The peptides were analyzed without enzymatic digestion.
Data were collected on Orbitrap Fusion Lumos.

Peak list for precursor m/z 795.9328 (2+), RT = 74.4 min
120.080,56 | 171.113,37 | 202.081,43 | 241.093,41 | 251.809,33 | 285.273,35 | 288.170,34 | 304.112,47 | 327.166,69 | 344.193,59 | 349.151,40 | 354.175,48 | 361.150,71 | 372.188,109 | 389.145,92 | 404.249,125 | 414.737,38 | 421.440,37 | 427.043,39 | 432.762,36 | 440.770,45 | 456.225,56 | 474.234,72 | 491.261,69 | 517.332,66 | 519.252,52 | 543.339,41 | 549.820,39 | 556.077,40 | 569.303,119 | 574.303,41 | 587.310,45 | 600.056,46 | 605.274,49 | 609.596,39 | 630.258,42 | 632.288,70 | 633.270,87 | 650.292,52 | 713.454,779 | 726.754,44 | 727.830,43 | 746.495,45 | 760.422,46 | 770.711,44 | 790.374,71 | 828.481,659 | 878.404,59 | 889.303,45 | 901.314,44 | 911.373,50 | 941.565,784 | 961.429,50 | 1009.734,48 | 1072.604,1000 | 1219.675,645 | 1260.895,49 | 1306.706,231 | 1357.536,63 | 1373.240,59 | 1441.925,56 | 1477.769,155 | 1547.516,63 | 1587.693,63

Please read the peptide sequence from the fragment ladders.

The precursor appears at m/z 795.9328 with charge 2+; its neutral mass is 1589.851 Da.

y series read C-terminus first; origin at water plus a proton (19.018):
y(n) 404.249: +385.231 = an unresolved gap
y(n) 517.332: +113.083 = L/I
y(n) 713.454: +196.122 = a gap, perhaps P + V
y(n) 828.481: +115.027 = D
y(n) 941.565: +113.084 = L/I
y(n) 1072.604: +131.039 = M
y(n) 1219.675: +147.071 = F
y(n) 1306.706: +87.031 = S
y(n) 1477.769: +171.063 = a gap, perhaps G + N
Delta (MH+ - last y): 113.09 = L/I

Starting from a proton (1.007), the b series reads from the N-terminus:
b2 171.113: +170.106 = a gap, perhaps A + V, or G + L/I
b4 372.188: +201.075 = a gap, perhaps N + S
b5 519.252: +147.064 = F
b6 650.292: +131.040 = M
b8 878.404: +228.112 = a gap, perhaps D + L/I, or E + V, or M + P

The complement of y 1477.769 lies 57.02 from b 171.113: G
The complement of y 1306.706 lies 114.05 from b 171.113: N

Combined: LGNSFMLD<gap 196.122>L<gap 385.231>. These steps give only the mass of each gap. L is written for L/I.

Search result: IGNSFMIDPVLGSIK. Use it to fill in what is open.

Gap 196.122 -> PV (196.121)
Gap 385.231 -> GSIK (385.233)
Its calculated mass is 1589.849 Da, and the precursor gives 1589.851.

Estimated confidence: 99%
Assignments:
- 120.080: imm(F)
- 171.113: b2
- 202.081: internal-NS
- 344.193: a4
- 349.151: internal-NSF
- 354.175: b4-H2O
- 372.188: b4
- 404.249: y4
- 491.261: a5
- 517.332: y5
- 519.252: b5
- 632.288: b6-H2O
- 633.270: b6-NH3
- 650.292: b6
- 713.454: y7
- 828.481: y8
- 878.404: b8
- 941.565: y9
- 1072.604: y10
- 1219.675: y11
- 1306.706: y12
- 1477.769: y14